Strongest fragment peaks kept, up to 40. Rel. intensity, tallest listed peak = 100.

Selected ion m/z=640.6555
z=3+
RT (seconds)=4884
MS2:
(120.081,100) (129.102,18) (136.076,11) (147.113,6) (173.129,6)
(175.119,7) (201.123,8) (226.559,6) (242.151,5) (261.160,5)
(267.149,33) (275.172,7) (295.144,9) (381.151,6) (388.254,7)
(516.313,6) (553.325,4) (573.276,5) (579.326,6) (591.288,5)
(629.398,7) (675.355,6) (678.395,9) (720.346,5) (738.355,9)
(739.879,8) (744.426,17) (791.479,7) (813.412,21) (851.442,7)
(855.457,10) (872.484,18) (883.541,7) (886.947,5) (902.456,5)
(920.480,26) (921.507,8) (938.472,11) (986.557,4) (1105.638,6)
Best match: FFFEDEGKEIVEKFR
Posterior probability: 99%
PTMs: none; Calculated monoisotopic mass: 1918.9465 Da; Error: -1.0 ppm; Cleavages seen: 9 of 14; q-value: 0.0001; Source protein: Manganese transport regulator (Ferpe_0372, H9UAG9); Taxon: Fervidobacterium pennivorans; Order taken from the database: D5-E6, G7-E9, E12-F14
Peaks accounted for:
ion	m/z
imm(F)	120.081
y1	175.119
a2	267.149
b2	295.144
y9++	553.325
y4	579.326
y11++	675.355
y5	678.395
y12++	739.879
y6	791.479
y13++	813.412
y14++	886.947
y9	1105.638

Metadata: The sample derives from Fervidobacterium pennivorans DSM 9078. The study asks which enzymes the thermophilic anaerobe Fervidobacterium pennivorans DSM 9078 uses to degrade chicken feather keratin. Cells were grown with feather or glucose as the sole carbon source, and both the cellular proteome and the exoproteome were analysed by label-free shotgun proteomics. The sample: strain: DSM 9078; genome: CP003260. Protein cleavage by trypsin. Instrument of acquisition: Orbitrap Exploris 480.